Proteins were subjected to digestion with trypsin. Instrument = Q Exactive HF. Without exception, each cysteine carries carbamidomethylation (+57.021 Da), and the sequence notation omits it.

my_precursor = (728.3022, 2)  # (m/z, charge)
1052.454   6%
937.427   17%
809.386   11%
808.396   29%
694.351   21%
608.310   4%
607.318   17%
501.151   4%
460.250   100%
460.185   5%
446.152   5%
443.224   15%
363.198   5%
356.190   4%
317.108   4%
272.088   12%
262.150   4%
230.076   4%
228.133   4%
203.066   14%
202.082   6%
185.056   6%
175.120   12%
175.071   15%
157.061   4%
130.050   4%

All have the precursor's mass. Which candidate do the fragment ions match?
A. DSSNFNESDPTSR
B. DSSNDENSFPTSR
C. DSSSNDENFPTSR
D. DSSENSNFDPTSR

B - DSSNDENSFPTSR.

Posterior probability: 99%
Explained peaks: {"175.071": "a2", "175.120": "y1", "185.056": "b2-H2O", "202.082": "internal-SN", "203.066": "b2", "230.076": "internal-ND", "262.150": "y2", "272.088": "b3-H2O", "317.108": "internal-SND", "363.198": "y3", "443.224": "y4-NH3", "446.152": "internal-SNDE", "460.250": "y4", "501.151": "b5-H2O", "607.318": "y5", "694.351": "y6", "808.396": "y7", "937.427": "y8", "1052.454": "y9"}